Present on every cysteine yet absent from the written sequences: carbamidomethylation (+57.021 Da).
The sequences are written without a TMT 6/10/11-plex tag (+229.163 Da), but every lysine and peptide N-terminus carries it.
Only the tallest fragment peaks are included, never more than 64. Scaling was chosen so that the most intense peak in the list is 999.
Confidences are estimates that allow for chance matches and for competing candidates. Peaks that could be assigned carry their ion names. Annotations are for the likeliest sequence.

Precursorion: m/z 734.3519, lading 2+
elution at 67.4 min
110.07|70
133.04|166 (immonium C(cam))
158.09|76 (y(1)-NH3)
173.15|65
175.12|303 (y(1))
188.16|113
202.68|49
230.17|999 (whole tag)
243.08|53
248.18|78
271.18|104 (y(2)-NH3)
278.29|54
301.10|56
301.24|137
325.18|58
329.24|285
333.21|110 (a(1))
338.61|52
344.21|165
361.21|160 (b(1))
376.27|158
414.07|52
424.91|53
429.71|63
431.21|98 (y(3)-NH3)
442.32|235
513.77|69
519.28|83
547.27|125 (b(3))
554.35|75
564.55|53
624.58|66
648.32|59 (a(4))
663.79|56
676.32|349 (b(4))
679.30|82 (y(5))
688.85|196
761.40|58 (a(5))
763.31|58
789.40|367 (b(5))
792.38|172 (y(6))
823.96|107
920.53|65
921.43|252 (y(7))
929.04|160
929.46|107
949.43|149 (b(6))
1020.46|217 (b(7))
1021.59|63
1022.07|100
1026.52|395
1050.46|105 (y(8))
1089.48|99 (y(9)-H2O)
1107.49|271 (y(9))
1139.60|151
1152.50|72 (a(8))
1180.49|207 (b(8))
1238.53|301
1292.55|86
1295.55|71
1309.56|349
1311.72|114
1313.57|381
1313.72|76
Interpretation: MGEEICACIR - almost certain
Molecular formula: C56[13C]4H103N16[15N]O19S3
Bond coverage: 9 of 9
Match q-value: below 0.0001
Protein: Medium-chain acyl-CoA ligase ACSF2, mitochondrial (ACSF2, A0ABI8ADC0)
Residues: 520-529
Species: Felis catus

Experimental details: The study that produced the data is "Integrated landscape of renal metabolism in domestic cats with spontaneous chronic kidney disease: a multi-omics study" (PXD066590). The sample was sourced from Felis catus. Sample details: material: kidney cortex. The digesting enzyme was trypsin. Run on Orbitrap Fusion Lumos.